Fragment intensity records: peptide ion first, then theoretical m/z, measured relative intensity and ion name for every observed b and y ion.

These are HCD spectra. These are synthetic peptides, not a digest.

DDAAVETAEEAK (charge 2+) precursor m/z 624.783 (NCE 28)
[147.113, 20] y1
[218.150, 60] y2
[231.061, 410] b2
[302.098, 860] b3
[347.193, 50] y3
[373.135, 690] b4
[438.719, 40] y8 2+
[472.204, 140] b5
[476.235, 70] y4
[509.756, 10] y10 2+
[547.272, 120] y5
[601.246, 30] b6
[648.320, 310] y6
[702.294, 10] b7
[777.362, 1000] y7
[876.431, 860] y8
[947.468, 450] y9
[1018.505, 130] y10

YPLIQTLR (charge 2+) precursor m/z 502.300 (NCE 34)
[175.119, 100] y1
[261.123, 200] b2
[288.203, 30] y2
[315.700, 20] y5 2+
[374.207, 80] b3
[389.251, 130] y3
[420.769, 720] y7 2+
[487.292, 20] b4
[517.309, 550] y4
[630.393, 1000] y5
[743.477, 1000] y6
[840.530, 420] y7

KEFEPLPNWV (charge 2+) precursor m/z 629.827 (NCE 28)
[118.086, 60] y1
[258.145, 40] b2
[304.166, 340] y2
[405.213, 60] b3
[418.208, 40] y3
[421.226, 30] b7 2+
[478.248, 40] b8 2+
[515.261, 670] y4
[534.256, 320] b4
[571.287, 260] b9 2+
[628.345, 30] y5
[631.309, 40] b5
[725.398, 140] y6
[744.393, 1000] b6
[841.445, 40] b7
[854.441, 20] y7
[955.488, 720] b8
[1141.568, 80] b9

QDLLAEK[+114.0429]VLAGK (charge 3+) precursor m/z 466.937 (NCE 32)
[147.113, 340] y1
[194.631, 20] y4 2+
[204.134, 710] y2
[244.093, 190] b2
[275.171, 1000] y3
[357.177, 260] b3
[365.235, 110] y6 2+
[388.255, 900] y4
[429.756, 50] y7 2+
[456.743, 10] b7 2+
[465.274, 200] y8 2+
[470.261, 100] b4
[487.324, 750] y5
[506.277, 20] b8 2+
[521.816, 80] y9 2+
[541.298, 50] b5
[670.341, 80] b6
[729.462, 230] y6
[858.504, 140] y7
[929.541, 210] y8
[1042.625, 30] y9

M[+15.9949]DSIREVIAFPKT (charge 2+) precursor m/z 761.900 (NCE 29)
[248.160, 130] y2
[263.070, 20] b2
[345.213, 980] y3
[374.668, 10] b6 2+
[424.203, 70] b7 2+
[480.745, 110] b8 2+
[492.282, 140] y4
[516.263, 130] b9 2+
[563.319, 60] y5
[630.869, 110] y11 2+
[676.403, 20] y6
[748.329, 20] b6
[847.398, 80] b7
[960.482, 130] b8
[1031.519, 340] b9
[1178.587, 1000] b10

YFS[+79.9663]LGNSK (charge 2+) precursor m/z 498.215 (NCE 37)
[147.113, 450] y1
[234.145, 630] y2
[311.139, 210] b2
[348.188, 440] y3
[405.209, 1000] y4
[478.137, 60] b3
[518.293, 440] y5
[685.292, 120] y6

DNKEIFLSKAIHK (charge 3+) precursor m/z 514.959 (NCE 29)
[147.113, 1000] y1
[230.077, 185] b2
[284.172, 148] y2
[298.698, 74] y5 2+
[342.214, 222] y6 2+
[358.172, 74] b3
[374.187, 37] b6 2+
[397.256, 111] y3
[398.756, 185] y7 2+
[468.293, 333] y4
[472.290, 222] y8 2+
[487.215, 185] b4
[528.832, 185] y9 2+
[573.811, 74] b10 2+
[593.353, 592] y10 2+
[596.388, 185] y5
[600.299, 296] b5
[657.401, 519] y11 2+
[683.420, 444] y6
[698.883, 333] b12 2+
[747.367, 296] b6
[796.504, 111] y7
[860.451, 74] b7
[943.572, 37] y8

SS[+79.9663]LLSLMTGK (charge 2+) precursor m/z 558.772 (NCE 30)
[147.113, 40] y1
[204.134, 100] y2
[255.038, 40] b2
[305.182, 200] y3
[368.122, 40] b3
[375.215, 20] y7 2+
[436.222, 180] y4
[549.307, 180] y5
[636.339, 1000] y6
[749.423, 750] y7
[862.507, 90] y8

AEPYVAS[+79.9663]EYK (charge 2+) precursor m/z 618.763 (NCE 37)
[147.113, 750] y1
[201.087, 680] b2
[298.140, 60] b3
[310.176, 1000] y2
[439.219, 230] y3
[518.723, 60] y8 2+
[606.217, 70] y4
[776.323, 220] y6
[1036.439, 90] y8

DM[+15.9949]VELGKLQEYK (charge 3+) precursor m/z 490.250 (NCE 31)
[147.113, 300] y1
[263.070, 850] b2
[310.176, 650] y2
[340.684, 60] y5 2+
[362.138, 140] b3
[404.732, 60] y6 2+
[433.243, 360] y7 2+
[439.219, 110] y3
[489.785, 790] y8 2+
[491.181, 60] b4
[554.306, 680] y9 2+
[567.277, 240] y4
[603.840, 1000] y10 2+
[677.358, 30] y11 2+
[680.361, 450] y5
[808.456, 100] y6
[865.478, 450] y7
[978.562, 280] y8
[1107.604, 50] y9

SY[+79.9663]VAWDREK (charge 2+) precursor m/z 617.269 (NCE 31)
[147.113, 140] y1
[276.155, 320] y2
[331.069, 1000] b2
[402.704, 30] y6 2+
[430.137, 450] b3
[432.257, 200] y3
[452.238, 100] y7 2+
[501.174, 230] b4
[547.283, 250] y4
[573.753, 80] y8 2+
[687.254, 30] b5
[733.363, 520] y5
[802.281, 20] b6
[804.400, 710] y6
[903.468, 460] y7
[958.382, 30] b7
[1087.424, 50] b8

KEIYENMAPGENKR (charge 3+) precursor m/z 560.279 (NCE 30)
[350.690, 520] y6 2+
[371.229, 30] b3
[386.209, 60] y7 2+
[389.193, 40] b6 2+
[417.257, 20] y3
[454.713, 20] b7 2+
[534.292, 30] b4
[546.299, 20] y4
[603.321, 120] y5
[654.804, 20] y11 2+
[663.335, 50] b5
[700.374, 1000] y6
[711.346, 40] y12 2+
[771.411, 90] y7
[775.867, 30] y13 2+
[777.378, 310] b6
[902.451, 10] y8
[908.418, 150] b7
[979.455, 40] b8